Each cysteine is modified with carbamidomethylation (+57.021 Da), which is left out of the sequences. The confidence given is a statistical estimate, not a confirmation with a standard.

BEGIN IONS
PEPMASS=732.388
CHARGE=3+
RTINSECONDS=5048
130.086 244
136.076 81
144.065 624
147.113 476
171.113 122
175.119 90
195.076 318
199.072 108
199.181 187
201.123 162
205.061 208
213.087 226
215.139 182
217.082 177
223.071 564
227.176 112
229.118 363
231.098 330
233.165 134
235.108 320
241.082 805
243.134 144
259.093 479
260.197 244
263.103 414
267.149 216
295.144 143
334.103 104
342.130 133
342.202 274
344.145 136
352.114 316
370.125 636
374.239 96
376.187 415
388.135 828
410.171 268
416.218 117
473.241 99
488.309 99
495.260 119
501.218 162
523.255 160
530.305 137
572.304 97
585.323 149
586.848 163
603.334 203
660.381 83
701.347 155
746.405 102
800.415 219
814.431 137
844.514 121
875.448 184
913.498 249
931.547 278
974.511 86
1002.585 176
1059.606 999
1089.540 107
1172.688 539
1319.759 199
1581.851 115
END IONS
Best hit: (ac)-ESEIIDFFLGASLKDEVLK (firm, 99%)
Modified residues: acetylation on the N-terminus
Calculated mass: 2194.1409 Da
Backbone bonds with an ion: 14 of 18
Source protein: Small ribosomal subunit protein uS5 (RPS2, P15880)
Neutral mass: 2194.142 Da
Peaks accounted for: 147.113 -> y1 +K | 260.197 -> y2 +L | 488.309 -> y4 +EV | 603.334 -> y5 +D | 844.514 -> y7 +LK | 931.547 -> y8 +S | 1002.585 -> y9 +A | 1059.606 -> y10 +G | 530.305 -> y10++ | 1172.688 -> y11 +L | 586.848 -> y11++ | 1319.759 -> y12 +F | 660.381 -> y12++ | 1581.851 -> y14 +DF | 259.093 -> b2 +(ac)-ES | 388.135 -> b3 +E | 501.218 -> b4 +I | 130.086 -> y1-NH3 | 585.323 -> y5-H2O | 241.082 -> b2-H2O | 370.125 -> b3-H2O | 144.065 -> a1 | 231.098 -> a2 | 171.113 -> int(LG) | 199.072 -> int(SE-H2O) | 199.181 -> int(II-CO) | 201.123 -> int(SL) | 215.139 -> int(EI-CO) | 217.082 -> int(SE) | 227.176 -> int(II) | 229.118 -> int(ID) | 235.108 -> int(DF-CO) | 243.134 -> int(EI) | 263.103 -> int(DF) | 267.149 -> int(FF-CO) | 295.144 -> int(FF) | 342.202 -> int(IID) | 344.145 -> int(DEV) | 376.187 -> int(IDF) | 410.171 -> int(DFF) | 523.255 -> int(IDFF)

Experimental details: Sample origin: Homo sapiens. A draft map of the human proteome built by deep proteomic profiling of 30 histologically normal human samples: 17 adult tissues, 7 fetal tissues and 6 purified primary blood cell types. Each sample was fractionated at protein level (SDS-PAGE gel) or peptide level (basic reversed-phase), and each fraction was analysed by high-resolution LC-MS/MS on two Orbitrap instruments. Experimental condition: clinical group: histologically normal; time: fetal; material: heart; extract: SDS-PAGE gel protein fractionation; method: gel fractionation, LTQ Orbitrap Velos; fraction: 19. The digesting enzyme was trypsin. Fragmentation was done with HCD.